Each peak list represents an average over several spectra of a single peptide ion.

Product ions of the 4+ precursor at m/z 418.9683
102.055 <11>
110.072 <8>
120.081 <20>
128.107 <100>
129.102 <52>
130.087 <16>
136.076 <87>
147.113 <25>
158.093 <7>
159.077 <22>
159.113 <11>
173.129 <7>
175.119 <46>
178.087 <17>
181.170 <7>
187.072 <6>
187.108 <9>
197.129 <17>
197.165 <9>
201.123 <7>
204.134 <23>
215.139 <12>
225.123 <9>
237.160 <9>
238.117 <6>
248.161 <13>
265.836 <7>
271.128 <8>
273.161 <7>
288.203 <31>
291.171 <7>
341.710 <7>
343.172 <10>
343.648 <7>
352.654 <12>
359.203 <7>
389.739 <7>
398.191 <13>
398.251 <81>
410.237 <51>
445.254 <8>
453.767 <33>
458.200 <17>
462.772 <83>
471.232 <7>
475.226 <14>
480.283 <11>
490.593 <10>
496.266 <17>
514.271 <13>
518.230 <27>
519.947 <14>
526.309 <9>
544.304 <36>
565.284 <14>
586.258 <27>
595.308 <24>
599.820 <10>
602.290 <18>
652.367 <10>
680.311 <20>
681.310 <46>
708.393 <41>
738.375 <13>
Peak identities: 175.12: y1 +R, 288.20: y2 +L, 526.31: y4 +TH, 341.71: y5^2+ +R, 398.25: y6^2+ +I, 265.84: y6^3+, 462.77: y7^2+ +E, 544.30: y8^2+ +Y, 496.27: y11^3+ +RDQ, 519.95: y12^3+ +A, 187.07: b2 +DA, 343.17: b3 +R, 458.20: b4 +D, 586.26: b5 +Q, 158.09: y1-NH3, 389.74: y6-NH3^2+, 453.77: y7-H2O^2+, 599.82: y9-NH3^2+, 159.08: a2, 471.23: int ARDQ, 102.06: immonium E, 110.07: immonium H, 136.08: immonium Y
Candidates:
  DARDQYEIRTHLR (prob. 0.99)
Mods: none; Chemical formula: C70H113N25O23; Share of listed intensity explained: 44%; Protein: Small ribosomal subunit protein uS10 (rpsJ, P0A7R5); Residues: 60-72; Residues the ladder does not order: T10-H11

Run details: In terms of species, the sample is from Escherichia coli. Fragmentation was done with HCD.